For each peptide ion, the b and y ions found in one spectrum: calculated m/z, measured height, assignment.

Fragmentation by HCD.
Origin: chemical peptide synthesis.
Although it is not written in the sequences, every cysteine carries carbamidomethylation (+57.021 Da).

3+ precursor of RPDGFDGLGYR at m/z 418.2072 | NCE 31
175.119 37 y1
198.106 2 y3++
213.608 1 b4++
254.161 7 b2
254.648 2 y4++
287.143 2 b5++
338.182 8 y2
344.656 2 b6++
369.188 9 b3
373.167 3 b7++
395.204 100 y3
426.210 23 b4
429.709 1 b8++
500.230 1 y9++
508.288 10 y4
565.309 20 y5
573.278 17 b5
680.336 8 y6
688.305 10 b6
745.326 39 b7
858.410 1 b8

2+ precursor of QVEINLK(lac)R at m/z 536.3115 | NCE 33
175.119 31 y1
228.134 13 b2
301.685 2 y4++
357.177 13 b3
375.235 38 y2
422.748 3 y6++
470.261 1 b4
472.282 1 y7++
488.319 32 y3
602.362 100 y4
715.446 99 y5
844.489 39 y6

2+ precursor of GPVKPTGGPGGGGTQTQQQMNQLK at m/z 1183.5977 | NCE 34
147.113 9 y1
155.081 100 b2
254.150 64 b3
382.245 14 b4
502.298 36 y4
580.345 14 b6
633.339 20 y5
1518.733 12 y14

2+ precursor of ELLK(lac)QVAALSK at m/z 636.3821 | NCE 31
147.113 54 y1
234.145 89 y2
243.134 100 b2
347.229 30 y3
356.218 15 b3
418.266 36 y4
458.777 26 y8++
489.303 53 y5
515.319 24 y9++
563.329 2 b10++
571.861 3 y10++
588.372 52 y6
716.430 100 y7
783.461 1 b6
854.498 2 b7
916.546 69 y8
925.535 1 b8
1029.630 44 y9
1125.651 1 b10
1142.714 1 y10

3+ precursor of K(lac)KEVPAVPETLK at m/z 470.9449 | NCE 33
147.113 10 y1
229.634 1 b3++
260.197 8 y2
279.168 1 b4++
294.174 26 y5++
327.695 6 b5++
329.218 5 b2
343.708 1 y6++
361.245 19 y3
363.213 1 b6++
427.753 3 y8++
458.261 9 b3
490.287 9 y4
557.329 48 b4
587.340 100 y5
654.382 1 b5
686.408 9 y6
725.419 68 b6
757.445 6 y7
824.488 4 b7
854.498 3 y8

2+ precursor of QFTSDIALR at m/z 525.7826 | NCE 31
175.119 61 y1
276.134 12 b2
288.203 20 y2
294.179 6 y5++
359.240 45 y3
388.219 8 y7++
472.324 61 y4
587.351 59 y5
674.383 63 y6
763.362 1 b7
775.431 100 y7
876.446 1 b8
922.499 10 y8

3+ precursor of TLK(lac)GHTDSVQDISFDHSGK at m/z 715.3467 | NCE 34
147.113 15 y1
204.134 6 y2
215.139 26 b2
291.166 23 y3
389.180 6 y7++
415.255 6 b3
428.225 40 y4
445.722 5 y8++
456.725 6 b8++
506.259 4 b9++
543.252 22 y5
609.336 11 b5
627.802 10 b11++
684.344 5 b12++
690.321 28 y6
710.383 8 b6
777.353 100 y7
825.410 18 b7
836.882 4 y15++
890.437 26 y8
912.442 36 b8
965.451 11 y17++
1005.464 46 y9
1011.511 31 b9
1133.522 18 y10
1139.569 6 b10
1254.596 28 b11
1319.623 5 y12
1535.697 6 y14

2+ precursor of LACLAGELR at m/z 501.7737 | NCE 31
175.119 34 y1
185.128 44 b2
273.156 17 y5++
288.203 52 y2
345.159 31 b3
409.713 3 y7++
445.232 2 y8++
458.243 7 b4
474.267 32 y4
529.280 1 b5
545.304 100 y5
658.388 47 y6
818.419 52 y7
828.428 3 b8
889.456 22 y8

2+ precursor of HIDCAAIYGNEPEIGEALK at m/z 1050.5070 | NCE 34
147.113 29 y1
251.150 84 b2
260.197 25 y2
331.234 26 y3
366.177 25 b3
460.277 14 y4
517.298 54 y5
526.208 25 b4
597.245 32 b5
622.772 8 b11++
630.382 34 y6
668.282 100 b6
781.366 90 b7
856.477 82 y8
944.429 43 b8
1001.451 10 b9
1115.494 14 b10
1156.584 34 y11
1244.536 39 b11
1319.648 55 y12
1432.732 11 y13
1503.769 13 y14
1574.806 9 y15
1849.864 12 y17

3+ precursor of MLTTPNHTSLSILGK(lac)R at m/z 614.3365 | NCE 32
175.119 100 y1
245.132 42 b2
273.174 16 y4++
373.232 1 y6++
375.235 2 y2
398.195 5 b7++
432.257 51 y3
447.227 4 b4
544.280 2 b5
545.341 27 y4
658.425 10 y5
697.891 70 y12++
705.376 3 b13++
745.457 22 y6
748.415 14 y13++
795.382 1 b7
798.939 32 y14++
855.481 5 y15++
858.541 10 y7
945.573 18 y8
1046.620 13 y9
1183.578 1 b11
1183.679 1 y10
1297.722 3 y11